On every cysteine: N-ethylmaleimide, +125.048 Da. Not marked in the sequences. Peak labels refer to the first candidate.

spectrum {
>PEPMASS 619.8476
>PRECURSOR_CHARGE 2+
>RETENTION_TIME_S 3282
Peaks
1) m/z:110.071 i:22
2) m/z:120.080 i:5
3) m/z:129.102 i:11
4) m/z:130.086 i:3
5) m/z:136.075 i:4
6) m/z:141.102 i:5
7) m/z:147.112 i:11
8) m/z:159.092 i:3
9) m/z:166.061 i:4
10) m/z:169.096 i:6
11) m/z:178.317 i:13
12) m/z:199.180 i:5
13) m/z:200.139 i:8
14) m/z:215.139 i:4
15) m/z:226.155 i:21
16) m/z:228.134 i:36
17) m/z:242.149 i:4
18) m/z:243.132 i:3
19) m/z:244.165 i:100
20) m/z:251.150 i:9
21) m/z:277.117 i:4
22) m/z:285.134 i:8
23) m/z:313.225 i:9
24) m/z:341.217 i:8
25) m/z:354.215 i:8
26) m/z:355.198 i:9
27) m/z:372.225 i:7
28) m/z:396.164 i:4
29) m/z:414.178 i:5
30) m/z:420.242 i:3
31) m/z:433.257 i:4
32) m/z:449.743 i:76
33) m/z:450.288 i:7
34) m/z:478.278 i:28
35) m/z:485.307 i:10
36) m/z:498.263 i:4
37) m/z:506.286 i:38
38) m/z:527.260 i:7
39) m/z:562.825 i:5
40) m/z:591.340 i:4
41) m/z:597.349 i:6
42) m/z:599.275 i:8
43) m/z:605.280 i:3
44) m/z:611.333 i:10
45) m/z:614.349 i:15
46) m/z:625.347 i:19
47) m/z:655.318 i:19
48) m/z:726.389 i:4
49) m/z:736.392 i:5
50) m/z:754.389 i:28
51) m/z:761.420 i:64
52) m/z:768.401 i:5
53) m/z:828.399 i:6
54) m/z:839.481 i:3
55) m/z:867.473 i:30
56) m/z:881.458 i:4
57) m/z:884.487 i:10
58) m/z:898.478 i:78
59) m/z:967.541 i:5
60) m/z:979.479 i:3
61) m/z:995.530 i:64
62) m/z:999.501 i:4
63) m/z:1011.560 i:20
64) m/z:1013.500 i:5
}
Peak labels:
| m/z | ion |
|---|---|
| 147.112 | y1 |
| 244.165 | y2 |
| 372.225 | y3 |
| 485.307 | y4 |
| 614.349 | y5 |
| 761.420 | y6 |
| 898.478 | y7 |
| 449.743 | y7++ |
| 1011.560 | y8 |
| 506.286 | y8++ |
| 562.825 | y9++ |
| 591.340 | y10++ |
| 228.134 | b3 |
| 341.217 | b4 |
| 478.278 | b5 |
| 625.347 | b6 |
| 754.389 | b7 |
| 867.473 | b8 |
| 995.530 | b9 |
| 498.263 | b9++ |
| 129.102 | y1-H2O |
| 130.086 | y1-NH3 |
| 226.155 | y2-H2O |
| 354.215 | y3-H2O |
| 355.198 | y3-NH3 |
| 881.458 | y7-NH3 |
| 200.139 | a3 |
| 313.225 | a4 |
| 597.349 | a6 |
| 726.389 | a7 |
| 839.481 | a8 |
| 967.541 | a9 |
| 611.333 | precursor-NH3++ |
| 215.139 | EI-CO internal |
| 242.149 | IQ internal |
| 243.132 | EI internal |
| 251.150 | IH internal |
| 277.117 | FE internal |
| 285.134 | HF internal |
| 396.164 | HFE-H2O internal |
| 414.178 | HFE internal |
| 527.260 | IHFE internal |
| 110.071 | imm. H |
| 120.080 | imm. F |
Leading candidate: GGIIHFEIQPK
Confidence in the match: 0.99
Not ruled out: none
Calculated monoisotopic mass: 1237.6819 Da; Explained intensity: 87%; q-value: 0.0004; Neutral mass: 1237.681 Da; Order not shown by the fragments: none

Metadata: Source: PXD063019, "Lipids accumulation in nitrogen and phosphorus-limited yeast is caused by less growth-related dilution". Species in the dataset: Yarrowia lipolytica and Rhodotorula toruloides. Sample details: strain: IFO0880; material: cells; method: label-free data-dependent acquisition, Orbitrap Fusion Lumos. The proteins underwent trypsin digestion. The experiment used HCD for fragmentation.